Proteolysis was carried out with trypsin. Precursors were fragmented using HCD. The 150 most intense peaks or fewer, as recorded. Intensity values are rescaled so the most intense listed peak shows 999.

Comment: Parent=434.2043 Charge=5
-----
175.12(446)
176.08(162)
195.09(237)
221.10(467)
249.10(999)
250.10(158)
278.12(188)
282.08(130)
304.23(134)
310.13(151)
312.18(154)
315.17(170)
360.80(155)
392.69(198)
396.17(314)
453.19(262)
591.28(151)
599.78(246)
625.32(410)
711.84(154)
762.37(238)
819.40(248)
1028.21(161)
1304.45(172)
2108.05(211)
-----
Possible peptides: {"(-17.03)-QHFGTTGGVTGQGHGHGQQHR": "90%"}
Error: -0.0 ppm | Explained intensity: 71% | Backbone bonds with an ion: 9 of 20 | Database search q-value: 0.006 | Order taken from the database: Q1-H2, T5-T10, G11-H14, G17-Q19
Assigned peaks:
- y1, 175.12
- y2, 312.18
- y5, 625.32
- y6, 762.37
- y7, 819.40
- y11^2+, 599.78
- y18^3+, 591.28
- b2, 249.10
- b3, 396.17
- b4, 453.19
- a2, 221.10
- GH internal, 195.09
- TGGV internal, 315.17
- b2 isotope, 250.10